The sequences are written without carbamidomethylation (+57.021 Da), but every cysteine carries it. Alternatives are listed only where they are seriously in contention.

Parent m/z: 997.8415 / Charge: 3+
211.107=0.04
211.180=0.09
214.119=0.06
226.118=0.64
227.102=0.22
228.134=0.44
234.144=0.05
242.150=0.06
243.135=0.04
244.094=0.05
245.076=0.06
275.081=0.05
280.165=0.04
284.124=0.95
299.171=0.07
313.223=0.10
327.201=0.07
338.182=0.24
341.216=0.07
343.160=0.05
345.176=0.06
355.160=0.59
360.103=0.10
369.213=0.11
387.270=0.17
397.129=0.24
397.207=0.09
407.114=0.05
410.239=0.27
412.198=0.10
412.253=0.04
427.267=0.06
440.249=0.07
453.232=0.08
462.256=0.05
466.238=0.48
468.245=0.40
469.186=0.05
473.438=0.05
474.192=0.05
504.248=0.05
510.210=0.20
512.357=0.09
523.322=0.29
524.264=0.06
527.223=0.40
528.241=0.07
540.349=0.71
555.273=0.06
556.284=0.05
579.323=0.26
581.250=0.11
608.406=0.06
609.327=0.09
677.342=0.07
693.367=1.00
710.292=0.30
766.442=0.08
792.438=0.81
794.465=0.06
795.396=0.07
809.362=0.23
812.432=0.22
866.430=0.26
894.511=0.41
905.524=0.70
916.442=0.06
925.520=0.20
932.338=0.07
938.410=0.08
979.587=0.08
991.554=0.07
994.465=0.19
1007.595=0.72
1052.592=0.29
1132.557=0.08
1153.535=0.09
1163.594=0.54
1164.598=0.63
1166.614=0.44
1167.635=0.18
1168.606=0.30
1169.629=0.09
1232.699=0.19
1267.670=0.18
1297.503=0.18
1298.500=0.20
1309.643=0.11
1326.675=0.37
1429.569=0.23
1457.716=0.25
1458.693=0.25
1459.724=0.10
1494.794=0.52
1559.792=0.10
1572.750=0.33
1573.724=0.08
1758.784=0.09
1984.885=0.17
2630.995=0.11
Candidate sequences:
* KALNIPEQLPQWDMCNFLVNLQYR with an M+1 precursor (90%)
Intensity explained: 49% | Stretches of unproven order: K1-L3, P6-E7, P10-Q11, Y23-R24
Assignments: 693.367 -> y5; 792.438 -> y6; 1007.595 -> b9; 540.349 -> b5; 905.524 -> y7; 355.160 -> internal-PEQ; 466.238 -> y3; 1166.614 -> y9; 894.511 -> b8; 527.223 -> internal-PQWD; 468.245 -> internal-IPEQ; 1326.675 -> y10; 1572.750 -> y12; 523.322 -> b5-NH3; 1052.592 -> y8; 410.239 -> b4-NH3; 579.323 -> y4; 1457.716 -> y11; 338.182 -> y2; 1232.699 -> b11; 1309.643 -> y10-NH3; 412.198 -> internal-PQW; 313.223 -> b3; 1758.784 -> y13; 512.357 -> a5; 979.587 -> a9; 766.442 -> b7; 341.216 -> internal-LNI; 327.201 -> internal-LVN; 299.171 -> internal-ALN; 427.267 -> b4; 412.253 -> internal-ALNI

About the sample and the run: Sample organism: Homo sapiens. Sample conditions: material: colon mucosa biopsy; clinical group: rheumatoid arthritis, gastrointestinal healthy; method: label-free LC-MS/MS, Q Exactive Plus, positive DDA. For digestion, trypsin was used. Note that fragmentation was by HCD.